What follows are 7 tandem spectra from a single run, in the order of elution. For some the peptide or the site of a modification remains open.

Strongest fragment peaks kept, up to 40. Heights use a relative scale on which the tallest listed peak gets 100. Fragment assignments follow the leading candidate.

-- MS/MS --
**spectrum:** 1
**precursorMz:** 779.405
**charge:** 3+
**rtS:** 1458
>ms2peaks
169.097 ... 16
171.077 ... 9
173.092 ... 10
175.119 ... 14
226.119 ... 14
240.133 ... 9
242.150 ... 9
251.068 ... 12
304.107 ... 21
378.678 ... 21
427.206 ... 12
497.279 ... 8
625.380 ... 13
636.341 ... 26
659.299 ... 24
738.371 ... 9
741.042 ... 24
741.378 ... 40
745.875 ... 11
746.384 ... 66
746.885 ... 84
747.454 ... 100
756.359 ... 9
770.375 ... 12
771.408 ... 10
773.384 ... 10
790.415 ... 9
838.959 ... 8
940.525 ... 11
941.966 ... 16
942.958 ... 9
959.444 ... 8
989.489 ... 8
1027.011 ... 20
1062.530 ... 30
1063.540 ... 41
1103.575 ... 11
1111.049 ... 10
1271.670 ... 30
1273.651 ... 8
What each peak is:
175.12	y1 +R
497.28	y4 +PQP
625.38	y5 +K
940.53	y8 +TVD
1103.58	y9 +Y
1271.67	y11 +PA
636.34	y11++
659.30	b7
756.36	b8 +P
378.68	b8++
427.21	b9++ +P
1063.54	b11 +PI
169.10	b2-NH3
226.12	b3-NH3
Peptide call: KGGESEAPPPIPAYTVDKPQPR as its M+2 isotope (probable, 90%)
Formula: C104H164N28O33
Explained intensity: 31%
Bonds covered: 9 of 21

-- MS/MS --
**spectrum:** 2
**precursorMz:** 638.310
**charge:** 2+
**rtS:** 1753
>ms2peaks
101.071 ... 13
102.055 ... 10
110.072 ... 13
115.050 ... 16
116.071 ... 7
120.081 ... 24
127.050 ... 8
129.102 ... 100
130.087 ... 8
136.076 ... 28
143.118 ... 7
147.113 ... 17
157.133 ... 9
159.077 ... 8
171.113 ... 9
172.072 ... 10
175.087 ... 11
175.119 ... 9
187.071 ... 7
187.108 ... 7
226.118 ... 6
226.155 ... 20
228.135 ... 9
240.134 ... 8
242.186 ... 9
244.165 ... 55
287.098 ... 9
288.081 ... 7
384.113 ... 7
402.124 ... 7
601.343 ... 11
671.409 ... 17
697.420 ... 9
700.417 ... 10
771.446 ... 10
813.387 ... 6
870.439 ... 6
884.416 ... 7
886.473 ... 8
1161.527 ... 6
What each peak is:
147.11	y1 +K
813.39	y7
884.42	y8 +A
1161.53	y11 +GGY
171.11	b2 +IG
228.14	b3 +G
129.10	y1-H2O
130.09	y1-NH3
143.12	a2
102.06	imm(E)
136.08	imm(Y)
Peptide call: IGGYAYLECSAK as its M+1 isotope (probable, 90%)

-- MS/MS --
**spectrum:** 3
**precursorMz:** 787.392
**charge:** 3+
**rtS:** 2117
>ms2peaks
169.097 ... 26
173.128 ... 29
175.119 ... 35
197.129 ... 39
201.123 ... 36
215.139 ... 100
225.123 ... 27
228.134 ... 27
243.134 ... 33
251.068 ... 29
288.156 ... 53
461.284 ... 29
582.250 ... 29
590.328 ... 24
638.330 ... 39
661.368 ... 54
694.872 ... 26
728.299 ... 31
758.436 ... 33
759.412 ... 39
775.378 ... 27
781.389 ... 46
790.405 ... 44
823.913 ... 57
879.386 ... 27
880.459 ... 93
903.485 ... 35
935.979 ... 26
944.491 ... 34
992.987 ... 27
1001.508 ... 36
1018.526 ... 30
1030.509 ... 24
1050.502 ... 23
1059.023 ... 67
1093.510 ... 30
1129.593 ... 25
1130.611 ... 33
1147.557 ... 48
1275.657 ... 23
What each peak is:
175.12	y1 +R
461.28	y4 +KSA
590.33	y5 +E
661.37	y6 +A
790.41	y7 +E
903.49	y8 +L
1018.53	y9 +D
1147.56	y10 +E
1275.66	y11 +K
638.33	y11++
694.87	y12++ +L
823.91	y14++ +EE
880.46	y15++ +L
944.49	y16++ +Q
1001.51	y17++ +N
1059.02	y18++ +D
243.13	b2 +EL
935.98	y16-NH3++
992.99	y17-NH3++
1050.50	y18-NH3++
225.12	b2-H2O
582.25	b5-H2O
215.14	a2
781.39	p-NH3+++
Peptide call: ELDNQLEELKEDLEAEKSAR as its M+1 isotope (secure, 99%)
Formula: C98H163N27O40
Explained intensity: 66%
Bonds covered: 15 of 19

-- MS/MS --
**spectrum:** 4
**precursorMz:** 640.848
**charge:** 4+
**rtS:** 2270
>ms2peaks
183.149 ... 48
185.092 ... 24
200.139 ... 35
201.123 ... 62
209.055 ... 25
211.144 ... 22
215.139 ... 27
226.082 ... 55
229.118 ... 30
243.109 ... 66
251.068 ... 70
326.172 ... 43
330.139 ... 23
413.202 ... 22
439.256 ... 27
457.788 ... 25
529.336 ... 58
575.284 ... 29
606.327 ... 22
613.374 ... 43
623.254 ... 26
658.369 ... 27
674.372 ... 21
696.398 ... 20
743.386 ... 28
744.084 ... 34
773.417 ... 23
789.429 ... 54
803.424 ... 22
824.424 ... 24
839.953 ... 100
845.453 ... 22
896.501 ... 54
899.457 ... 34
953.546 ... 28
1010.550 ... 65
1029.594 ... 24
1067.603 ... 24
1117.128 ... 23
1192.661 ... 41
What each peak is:
529.34	y5
457.79	y9++
1029.59	y10 +D
1192.66	y11 +Y
696.40	y13++ +AK
789.43	y15++ +GE
839.95	y16++ +T
896.50	y17++ +I
1010.55	y19++ +DL
744.08	y21+++ +PI
243.11	b2 +NQ
330.14	b3 +S
200.14	y2-H2O
201.12	y2-NH3
226.08	b2-NH3
183.15	int PI-CO
185.09	int SP
211.14	int PI
215.14	int IT
229.12	int ID
326.17	int PID
413.20	int SPID
439.26	int PIDL
Peptide call: NQSPIDLITGEAKYDSGLKPLTAK as its M+1 isotope (probable, 90%)
Formula: C113H187N29O38
Explained intensity: 66%
Bonds covered: 11 of 23

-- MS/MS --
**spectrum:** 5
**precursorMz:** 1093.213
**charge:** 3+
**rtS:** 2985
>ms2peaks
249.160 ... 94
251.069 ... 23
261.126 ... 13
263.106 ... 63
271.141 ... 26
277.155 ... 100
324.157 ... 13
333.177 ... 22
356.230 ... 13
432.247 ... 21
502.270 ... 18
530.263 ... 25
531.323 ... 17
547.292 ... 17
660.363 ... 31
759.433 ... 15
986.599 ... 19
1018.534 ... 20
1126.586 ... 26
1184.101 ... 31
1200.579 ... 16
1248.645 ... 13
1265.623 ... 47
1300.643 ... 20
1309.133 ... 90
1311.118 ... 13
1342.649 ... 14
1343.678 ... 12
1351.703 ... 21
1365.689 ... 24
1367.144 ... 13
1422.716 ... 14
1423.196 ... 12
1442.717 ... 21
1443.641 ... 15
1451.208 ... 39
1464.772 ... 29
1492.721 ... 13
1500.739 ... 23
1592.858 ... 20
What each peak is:
333.18	y3 +DAK
432.25	y4 +V
531.32	y5 +V
759.43	y7 +VE
986.60	y9 +KV
1351.70	y12 +CFD
1464.77	y13 +I
1592.86	y14 +K
1018.53	y18++
1126.59	y20++ +TD
1184.10	y21++ +D
1265.62	y22++ +Y
1365.69	y24++ +LS
1422.72	y25++ +N
1451.21	y26++ +G
1500.74	y27++ +V
277.16	b2 +IY
547.29	b5 +VGN
660.36	b6 +L
1309.13	b23++
1423.20	b25++ +EV
1442.72	y26-NH3++
530.26	b5-NH3
1300.64	b23-NH3++
249.16	a2
271.14	int VGN
Peptide call: IYVGNLSYDTDNESLKICFDKVVEVVDAK as its M+1 isotope (probable, 90%)

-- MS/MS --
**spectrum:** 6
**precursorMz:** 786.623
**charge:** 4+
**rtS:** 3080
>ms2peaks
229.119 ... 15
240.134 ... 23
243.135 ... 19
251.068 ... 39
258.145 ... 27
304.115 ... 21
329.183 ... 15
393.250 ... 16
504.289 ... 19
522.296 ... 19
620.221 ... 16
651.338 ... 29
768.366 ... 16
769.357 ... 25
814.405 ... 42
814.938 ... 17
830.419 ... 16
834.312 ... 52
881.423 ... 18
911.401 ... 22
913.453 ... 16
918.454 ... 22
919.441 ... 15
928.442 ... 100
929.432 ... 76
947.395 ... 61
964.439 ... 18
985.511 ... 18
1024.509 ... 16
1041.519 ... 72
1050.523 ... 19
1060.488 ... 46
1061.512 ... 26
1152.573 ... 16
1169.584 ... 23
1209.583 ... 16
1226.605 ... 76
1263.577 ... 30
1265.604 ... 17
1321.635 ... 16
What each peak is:
393.25	y3 +FVK
522.30	y4 +E
651.34	y5 +E
814.41	y6 +Y
928.44	y7 +N
1041.52	y8 +I
1169.58	y9 +Q
1226.61	y10 +G
620.22	b5
834.31	b7 +VD
947.40	b8 +L
1060.49	b9 +L
504.29	y4-H2O
911.40	y7-NH3
1024.51	y8-NH3
1152.57	y9-NH3
1209.58	y10-NH3
229.12	int EV
240.13	int LSG-H2O
243.14	int LE
258.15	int LSG
Peptide call: MTEEEVDLLLSGLEDNQGQINYEEFVK as its M+1 isotope (uncertain, 60%); else MTEEEVDLLLSGLEDN[+0.9840]QGQINYEEFVK (outside chance, 25%); else MTEEEVDLLLSGLEDNQ[+0.9840]GQINYEEFVK (outside chance, 5%)
The extra dalton could be deamidation or an isotope peak.

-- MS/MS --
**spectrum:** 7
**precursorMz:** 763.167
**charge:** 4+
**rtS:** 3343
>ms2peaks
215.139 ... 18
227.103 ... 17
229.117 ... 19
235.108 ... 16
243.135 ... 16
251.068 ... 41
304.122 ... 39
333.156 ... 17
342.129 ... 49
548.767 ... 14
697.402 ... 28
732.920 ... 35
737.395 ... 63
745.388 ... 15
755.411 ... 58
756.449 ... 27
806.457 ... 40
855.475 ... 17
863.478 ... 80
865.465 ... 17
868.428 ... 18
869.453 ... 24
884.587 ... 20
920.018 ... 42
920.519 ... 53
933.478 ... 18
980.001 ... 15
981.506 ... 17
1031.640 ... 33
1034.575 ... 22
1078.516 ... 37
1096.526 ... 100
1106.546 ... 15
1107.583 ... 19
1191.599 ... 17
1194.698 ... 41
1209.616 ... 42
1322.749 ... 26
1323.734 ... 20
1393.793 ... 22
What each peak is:
1031.64	y8
1194.70	y9 +Y
1322.75	y10 +Q
1393.79	y11 +A
697.40	y11++
732.92	y12++ +A
806.46	y13++ +F
863.48	y14++ +N
920.02	y15++ +I
229.12	b2 +EV
755.41	b6
981.51	b8 +PE
1096.53	b9 +D
548.77	b9++
1209.62	b10 +I
737.40	b6-H2O
1078.52	b9-H2O
1191.60	b10-H2O
227.10	int PE
333.16	int NFA
342.13	int PED
920.52	y15++ isotope
Peptide call: EVLREQPEDIINFAAQYFKNQLLIR as its M+2 isotope (secure, 99%)
Formula: C139H219N37O40
Explained intensity: 69%
Bonds covered: 12 of 24

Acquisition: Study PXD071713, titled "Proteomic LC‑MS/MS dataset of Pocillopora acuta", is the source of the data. Organism of origin: Pocillopora acuta. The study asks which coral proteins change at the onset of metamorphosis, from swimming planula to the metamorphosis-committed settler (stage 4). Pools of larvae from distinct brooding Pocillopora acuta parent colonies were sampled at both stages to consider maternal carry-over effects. Sample details: material: whole larvae (pool of 10); time: planula larva. Proteolysis: trypsin. Instrument used: Q Exactive HF. Fragmentation used: HCD.